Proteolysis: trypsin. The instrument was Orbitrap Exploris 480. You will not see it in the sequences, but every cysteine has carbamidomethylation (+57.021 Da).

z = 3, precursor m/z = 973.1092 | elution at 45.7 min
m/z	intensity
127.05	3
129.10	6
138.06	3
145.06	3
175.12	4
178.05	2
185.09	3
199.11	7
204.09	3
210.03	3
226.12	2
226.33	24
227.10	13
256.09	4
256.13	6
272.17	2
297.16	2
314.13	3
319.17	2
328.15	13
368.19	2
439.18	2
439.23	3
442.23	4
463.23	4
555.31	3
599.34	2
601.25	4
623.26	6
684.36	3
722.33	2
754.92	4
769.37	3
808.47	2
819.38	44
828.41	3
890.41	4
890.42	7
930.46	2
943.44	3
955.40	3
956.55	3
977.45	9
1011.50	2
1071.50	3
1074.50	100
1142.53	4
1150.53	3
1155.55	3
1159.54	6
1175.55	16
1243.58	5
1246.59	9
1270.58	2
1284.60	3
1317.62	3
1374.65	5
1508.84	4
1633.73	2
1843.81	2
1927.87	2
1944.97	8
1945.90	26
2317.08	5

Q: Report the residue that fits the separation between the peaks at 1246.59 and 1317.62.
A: That is a gap of 71.03, so it matches alanine (A) (residue mass 71.04).

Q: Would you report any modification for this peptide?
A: Yes. Reportable: deamidation on N15.

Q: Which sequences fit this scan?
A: GSEPETPSEKIEGSN[+0.9840]GAATPSAPVCGSGSR (0.95)

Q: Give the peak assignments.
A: 127.05 = b2-H2O, 145.06 = b2, 175.12 = y1, 185.09 = int PS, 199.11 = int TP, 227.10 = int EP, 256.09 = b3-H2O, 256.13 = int PSA, 314.13 = int SEP, 319.17 = y3, 328.15 = int PET, 442.23 = int PSEK, 463.23 = y5, 555.31 = int PSEKI, 601.25 = b6, 623.26 = y6, 684.36 = int PSEKIE, 722.33 = y7, 819.38 = y8, 890.41 = y9, 977.45 = y10, 1074.50 = y11, 1150.53 = y24-NH3^2+, 1155.55 = b11, 1175.55 = y12, 1246.59 = y13, 1284.60 = b12, 1317.62 = y14, 1374.65 = y15, 1633.73 = y18, 1843.81 = b19, 2317.08 = y24

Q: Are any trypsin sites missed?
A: Missed sites: 1, after K10.

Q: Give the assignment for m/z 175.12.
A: At m/z 175.12: y1, corresponding to the last residue (R), charge 1+.

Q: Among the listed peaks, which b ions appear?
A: b2, b6, b11, b12 and b19.